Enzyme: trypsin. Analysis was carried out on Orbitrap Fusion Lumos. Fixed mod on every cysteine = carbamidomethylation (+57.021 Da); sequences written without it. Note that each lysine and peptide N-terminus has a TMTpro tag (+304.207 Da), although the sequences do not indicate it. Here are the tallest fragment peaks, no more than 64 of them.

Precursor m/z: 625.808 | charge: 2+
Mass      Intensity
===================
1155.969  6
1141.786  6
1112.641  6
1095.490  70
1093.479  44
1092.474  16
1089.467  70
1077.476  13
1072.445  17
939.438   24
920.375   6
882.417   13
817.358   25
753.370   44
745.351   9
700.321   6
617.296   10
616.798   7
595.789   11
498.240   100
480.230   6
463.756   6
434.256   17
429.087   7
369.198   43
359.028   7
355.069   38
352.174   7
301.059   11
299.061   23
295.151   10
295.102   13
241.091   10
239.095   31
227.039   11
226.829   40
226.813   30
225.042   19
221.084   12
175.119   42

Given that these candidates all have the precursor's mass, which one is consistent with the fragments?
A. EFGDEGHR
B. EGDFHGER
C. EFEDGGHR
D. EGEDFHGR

Candidate A: EFGDEGHR. b and y ions matched to peaks: 8 for A, 5 for B, 6 for C and 5 for D.

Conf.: 0.99
Marked peaks: {"175.119": "y1", "295.151": "y2-NH3", "352.174": "y3-NH3", "369.198": "y3", "434.256": "b1", "480.230": "y4-H2O", "498.240": "y4", "616.798": "prec-H2O(2+)", "617.296": "prec-NH3(2+)", "753.370": "b4", "817.358": "y7", "882.417": "b5", "939.438": "b6"}